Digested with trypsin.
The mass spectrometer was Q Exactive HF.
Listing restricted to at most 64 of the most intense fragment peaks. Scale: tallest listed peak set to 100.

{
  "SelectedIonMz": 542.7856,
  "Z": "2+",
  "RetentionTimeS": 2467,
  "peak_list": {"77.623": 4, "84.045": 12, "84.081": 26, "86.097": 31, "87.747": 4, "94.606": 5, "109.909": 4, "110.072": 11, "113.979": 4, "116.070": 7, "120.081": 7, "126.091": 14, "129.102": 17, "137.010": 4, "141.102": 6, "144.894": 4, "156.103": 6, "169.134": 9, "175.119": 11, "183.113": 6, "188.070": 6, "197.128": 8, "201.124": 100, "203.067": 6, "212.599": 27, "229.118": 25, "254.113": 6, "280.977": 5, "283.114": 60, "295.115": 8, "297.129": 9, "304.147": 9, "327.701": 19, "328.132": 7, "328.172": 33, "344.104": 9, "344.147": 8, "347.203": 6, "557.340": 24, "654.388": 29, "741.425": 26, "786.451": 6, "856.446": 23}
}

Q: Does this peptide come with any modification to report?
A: No modification to report.

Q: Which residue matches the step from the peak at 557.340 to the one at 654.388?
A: A gap of 97.048 fits proline (P), residue mass 97.053.

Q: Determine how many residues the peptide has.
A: Number of residues: 10.

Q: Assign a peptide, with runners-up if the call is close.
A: DIDSPPITAR (confidence 99%)

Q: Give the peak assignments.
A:
y1+ 175.119
y3+ 347.203
y5+ 557.340
y6+ 654.388
y6++ 327.701
y7+ 741.425
y8+ 856.446
b2+ 229.118
b3+ 344.147
a2+ 201.124
int(DS) 203.067
imm(L/I) 86.097